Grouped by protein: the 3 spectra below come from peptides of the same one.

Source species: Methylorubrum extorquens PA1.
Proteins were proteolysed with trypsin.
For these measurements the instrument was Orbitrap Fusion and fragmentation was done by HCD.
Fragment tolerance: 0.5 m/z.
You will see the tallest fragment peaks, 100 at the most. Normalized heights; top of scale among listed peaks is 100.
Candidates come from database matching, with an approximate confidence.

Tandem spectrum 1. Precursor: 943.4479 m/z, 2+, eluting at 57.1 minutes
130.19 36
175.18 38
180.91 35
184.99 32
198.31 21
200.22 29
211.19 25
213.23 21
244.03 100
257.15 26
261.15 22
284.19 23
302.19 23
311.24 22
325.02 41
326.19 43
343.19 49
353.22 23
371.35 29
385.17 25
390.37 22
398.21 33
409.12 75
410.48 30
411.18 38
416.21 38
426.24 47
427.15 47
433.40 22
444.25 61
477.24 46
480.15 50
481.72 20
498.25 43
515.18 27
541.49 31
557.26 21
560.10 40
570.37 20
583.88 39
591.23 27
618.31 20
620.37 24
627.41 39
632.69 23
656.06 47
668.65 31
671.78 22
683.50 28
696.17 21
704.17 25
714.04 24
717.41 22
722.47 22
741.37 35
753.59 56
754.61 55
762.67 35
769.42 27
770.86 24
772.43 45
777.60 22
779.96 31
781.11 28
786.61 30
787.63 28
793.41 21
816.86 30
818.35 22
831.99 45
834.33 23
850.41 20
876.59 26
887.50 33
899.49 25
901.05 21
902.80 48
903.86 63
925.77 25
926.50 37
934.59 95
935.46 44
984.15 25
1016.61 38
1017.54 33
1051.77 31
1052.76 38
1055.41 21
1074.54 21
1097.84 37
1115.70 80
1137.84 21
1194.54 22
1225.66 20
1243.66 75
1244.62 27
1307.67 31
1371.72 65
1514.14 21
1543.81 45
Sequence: QDVTAQQVETM[+15.9949]VETYK
Probability: 0.99
Also possible: none
Explained peaks:
244.03 b2+
326.19 b3-NH3+
343.19 b3+
411.18 y3+
426.24 b4-H2O+
444.25 b4+
498.25 b5-NH3+
515.18 b5+
769.42 y6-NH3+
772.43 y13++
887.50 y7+
934.59 parent-H2O++
1016.61 y8+
1115.70 y9+
1225.66 y10-H2O+
1243.66 y10+
1244.62 y10+ 13C
1371.72 y11+
1543.81 y13+

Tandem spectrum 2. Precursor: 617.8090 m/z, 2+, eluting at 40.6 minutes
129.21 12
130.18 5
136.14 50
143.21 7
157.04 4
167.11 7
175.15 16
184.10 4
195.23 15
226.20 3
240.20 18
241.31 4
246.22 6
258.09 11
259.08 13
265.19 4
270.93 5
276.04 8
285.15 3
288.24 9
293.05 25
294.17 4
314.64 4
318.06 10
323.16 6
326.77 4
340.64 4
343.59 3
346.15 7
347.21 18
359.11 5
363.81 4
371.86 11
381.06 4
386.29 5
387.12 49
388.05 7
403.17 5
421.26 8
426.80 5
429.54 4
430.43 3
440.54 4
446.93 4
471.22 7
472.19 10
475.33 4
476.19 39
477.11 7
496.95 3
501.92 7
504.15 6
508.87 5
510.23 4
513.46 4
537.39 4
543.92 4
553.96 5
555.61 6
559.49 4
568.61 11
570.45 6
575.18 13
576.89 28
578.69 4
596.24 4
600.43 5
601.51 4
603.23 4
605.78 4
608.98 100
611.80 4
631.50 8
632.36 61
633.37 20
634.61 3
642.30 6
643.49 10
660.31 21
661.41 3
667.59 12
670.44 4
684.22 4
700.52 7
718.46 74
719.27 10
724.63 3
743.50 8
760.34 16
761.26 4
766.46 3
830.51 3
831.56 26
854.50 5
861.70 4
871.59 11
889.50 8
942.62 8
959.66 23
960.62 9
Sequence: QM[+15.9949]QISEDVLR
Probability: 0.99
Also possible: none
Explained peaks:
175.15 y1+
258.09 b2-H2O+
259.08 b2-NH3+
288.24 y2+
386.29 b3-H2O+
387.12 b3-NH3+
388.05 b3-NH3+ 13C
608.98 parent-H2O++
631.50 y5+
700.52 y6-H2O+
718.46 y6+
719.27 y6+ 13C
831.56 y7+
942.62 y8-NH3+
959.66 y8+
960.62 y8+ 13C

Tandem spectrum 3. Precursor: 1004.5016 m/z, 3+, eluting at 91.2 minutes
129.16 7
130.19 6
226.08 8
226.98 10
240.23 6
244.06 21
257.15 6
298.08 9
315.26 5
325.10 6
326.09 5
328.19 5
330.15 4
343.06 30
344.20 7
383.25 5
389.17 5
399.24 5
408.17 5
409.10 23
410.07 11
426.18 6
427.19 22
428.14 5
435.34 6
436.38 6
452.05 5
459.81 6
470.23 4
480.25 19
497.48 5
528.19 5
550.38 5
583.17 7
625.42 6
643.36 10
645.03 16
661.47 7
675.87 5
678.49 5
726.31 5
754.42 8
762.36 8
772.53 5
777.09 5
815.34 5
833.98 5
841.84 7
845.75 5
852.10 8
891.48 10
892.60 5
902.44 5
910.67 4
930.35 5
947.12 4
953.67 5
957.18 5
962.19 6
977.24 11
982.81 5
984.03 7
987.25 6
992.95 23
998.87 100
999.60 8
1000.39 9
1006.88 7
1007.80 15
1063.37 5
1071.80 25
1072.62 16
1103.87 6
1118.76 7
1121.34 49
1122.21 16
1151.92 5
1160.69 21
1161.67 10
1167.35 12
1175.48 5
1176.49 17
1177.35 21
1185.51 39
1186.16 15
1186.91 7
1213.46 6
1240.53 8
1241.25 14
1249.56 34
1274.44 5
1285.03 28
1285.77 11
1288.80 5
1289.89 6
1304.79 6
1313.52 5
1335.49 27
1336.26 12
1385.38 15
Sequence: QDVTAQQVETMVETYKGVIETGGGTIEK
Probability: 0.99
Also possible: none
Explained peaks:
226.08 b2-H2O+
226.98 b2-NH3+
244.06 b2+
325.10 b3-H2O+
343.06 b3+
389.17 y3+
426.18 b4-H2O+
427.19 b4-NH3+
428.14 b4-NH3+ 13C
643.36 b6+ or y7-H2O+
645.03 y13++
661.47 y7+
726.31 y14++
762.36 y8+
777.09 y15++
891.48 y9+
892.60 y9+ 13C
998.87 parent-H2O+++
999.60 b9+
1071.80 y20++
1121.34 y21++
1160.69 y12+
1161.67 y12+ 13C
1185.51 y22++
1249.56 y23++
1285.03 y24++
1288.80 y13+
1335.49 y25++

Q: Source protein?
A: Small ribosomal subunit protein bS6 (rpsF, A9W8G4).

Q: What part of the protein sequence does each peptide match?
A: QDVTAQQVETMVETYK (12-27), QDVTAQQVETMVETYKGVIETGGGTIEK (12-39), QMQISEDVLR (78-87).

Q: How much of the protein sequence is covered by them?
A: The coverage comes to 38 of 151 residues, or 25%.